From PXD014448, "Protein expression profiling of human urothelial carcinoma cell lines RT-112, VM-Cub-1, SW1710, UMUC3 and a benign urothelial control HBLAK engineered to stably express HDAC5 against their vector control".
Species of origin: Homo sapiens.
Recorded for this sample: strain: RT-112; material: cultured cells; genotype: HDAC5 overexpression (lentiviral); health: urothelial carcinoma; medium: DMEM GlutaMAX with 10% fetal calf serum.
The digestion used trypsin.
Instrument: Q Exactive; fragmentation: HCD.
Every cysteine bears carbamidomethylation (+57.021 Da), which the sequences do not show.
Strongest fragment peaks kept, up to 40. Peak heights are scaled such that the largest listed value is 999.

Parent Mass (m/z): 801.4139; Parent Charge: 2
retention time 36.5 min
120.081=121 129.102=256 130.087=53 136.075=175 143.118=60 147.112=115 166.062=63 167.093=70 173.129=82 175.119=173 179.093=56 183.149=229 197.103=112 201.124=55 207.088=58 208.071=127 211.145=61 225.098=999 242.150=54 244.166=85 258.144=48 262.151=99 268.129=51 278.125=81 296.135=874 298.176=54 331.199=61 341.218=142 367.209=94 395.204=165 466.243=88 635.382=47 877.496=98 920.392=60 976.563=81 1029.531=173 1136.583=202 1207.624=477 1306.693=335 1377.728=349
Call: SHAVACVNQFIISR [0.99]
Calculated mass: 1600.8144 Da; Error: -0.7 ppm; Explained intensity: 71%; Bonds covered: 9 of 13; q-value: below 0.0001; Taxon: Homo sapiens; Observed mass: 1600.813 Da
Ions assigned: 175.119 y1, 262.151 y2, 635.382 y5, 877.496 y7, 976.563 y8, 1136.583 y9, 1207.624 y10, 1306.693 y11, 1377.728 y12, 225.098 b2, 296.135 b3, 395.204 b4, 466.243 b5, 207.088 b2-H2O, 278.125 b3-H2O, 197.103 a2, 367.209 a4, 173.129 IS-CO internal, 201.124 IS internal, 242.150 AVA internal, 120.081 imm F